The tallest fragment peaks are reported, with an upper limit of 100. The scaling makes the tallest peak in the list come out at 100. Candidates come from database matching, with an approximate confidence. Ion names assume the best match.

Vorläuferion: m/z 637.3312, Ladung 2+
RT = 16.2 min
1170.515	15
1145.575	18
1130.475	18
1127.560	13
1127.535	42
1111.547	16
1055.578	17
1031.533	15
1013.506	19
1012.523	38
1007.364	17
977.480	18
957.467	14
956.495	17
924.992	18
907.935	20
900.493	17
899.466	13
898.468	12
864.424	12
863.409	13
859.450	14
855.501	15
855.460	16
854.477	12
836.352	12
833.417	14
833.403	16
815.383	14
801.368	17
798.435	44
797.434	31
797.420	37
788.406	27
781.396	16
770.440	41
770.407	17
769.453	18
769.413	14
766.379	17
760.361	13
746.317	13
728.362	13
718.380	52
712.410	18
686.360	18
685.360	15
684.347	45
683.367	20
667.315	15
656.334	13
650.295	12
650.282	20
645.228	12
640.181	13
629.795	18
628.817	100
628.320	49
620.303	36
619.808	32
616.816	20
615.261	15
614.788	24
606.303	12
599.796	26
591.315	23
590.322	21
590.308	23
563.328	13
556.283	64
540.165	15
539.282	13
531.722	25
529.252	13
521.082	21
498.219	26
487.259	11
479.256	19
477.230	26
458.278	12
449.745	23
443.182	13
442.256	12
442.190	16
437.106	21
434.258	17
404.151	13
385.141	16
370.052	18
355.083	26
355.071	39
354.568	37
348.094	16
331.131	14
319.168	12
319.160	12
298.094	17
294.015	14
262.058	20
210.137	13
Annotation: 477.23 y4; 590.31 y5; 718.38 y6; 833.40 y7; 556.28 b4; 684.35 b5; 797.42 b6; 898.47 b7; 449.75 b7^2; 1012.52 b8; 1127.54 b9; 815.38 y7-H2O; 667.32 b5-NH3; 628.32 precursor-H2O^2; 628.82 precursor-NH3^2; 899.47 b7 M+1
Candidate sequences:
- (cam)-RQVDQLTNDK (prob. 60%)
Measured neutral mass: 1272.648 Da

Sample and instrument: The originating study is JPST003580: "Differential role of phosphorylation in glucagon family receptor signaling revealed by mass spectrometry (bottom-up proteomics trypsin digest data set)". This sample is of Homo sapiens origin. Recorded for this sample: strain: FreeStyle 293-F; material: cells; treatment: vehicle (DMSO); time: 10 min. The protease used was trypsin.